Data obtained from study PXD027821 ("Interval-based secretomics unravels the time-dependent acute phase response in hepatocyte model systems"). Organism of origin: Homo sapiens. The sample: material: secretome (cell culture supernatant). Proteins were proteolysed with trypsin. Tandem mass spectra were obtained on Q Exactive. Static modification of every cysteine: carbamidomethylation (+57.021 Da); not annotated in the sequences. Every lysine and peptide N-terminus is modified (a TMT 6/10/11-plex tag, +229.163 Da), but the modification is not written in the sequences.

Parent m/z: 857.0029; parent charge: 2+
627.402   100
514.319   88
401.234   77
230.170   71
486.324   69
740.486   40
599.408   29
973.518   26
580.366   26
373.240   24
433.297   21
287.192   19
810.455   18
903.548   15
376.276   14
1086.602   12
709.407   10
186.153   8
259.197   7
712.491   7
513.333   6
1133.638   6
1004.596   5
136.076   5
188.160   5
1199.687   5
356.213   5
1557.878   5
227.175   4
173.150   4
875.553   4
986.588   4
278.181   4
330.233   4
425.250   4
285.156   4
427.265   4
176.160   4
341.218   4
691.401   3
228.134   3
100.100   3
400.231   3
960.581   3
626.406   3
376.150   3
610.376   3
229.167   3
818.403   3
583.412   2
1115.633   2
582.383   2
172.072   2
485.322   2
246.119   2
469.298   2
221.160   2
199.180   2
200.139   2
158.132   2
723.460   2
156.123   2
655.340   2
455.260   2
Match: GNLLIYTEFGK - confident
Modified residues: only the fixed ones | Chemical formula: C75[13C]8H131N15[15N]2O21 | Monoisotopic mass: 1711.9915 Da | Error: -0.1 ppm | Matched intensity: 88% | Bond coverage: 10 of 10 | Protein's organism: Homo sapiens | Neutral mass: 1711.991 Da | Order not fixed by the main ion series: none
Assigned peaks: imm(Y) at 136.08, internal LL-CO at 199.18, internal NL-CO at 200.14, internal LL at 227.18, internal NL at 228.13, cleaved tag at 230.17, a1 at 259.20, b1 at 287.19, internal NLL at 341.22, a2 at 373.24, y1 at 376.28, b2 at 401.23, y2 at 433.30, a3 at 486.32, b3 at 514.32, y3 at 580.37, a4 at 599.41, b4-NH3 at 610.38, b4 at 627.40, y4-H2O at 691.40, y4 at 709.41, a5 at 712.49, b5-NH3 at 723.46, b5 at 740.49, y5 at 810.46, a6 at 875.55, b6 at 903.55, y6 at 973.52, b7-H2O at 986.59, b7 at 1004.60, y7 at 1086.60, b8-H2O at 1115.63, b8 at 1133.64, y8 at 1199.69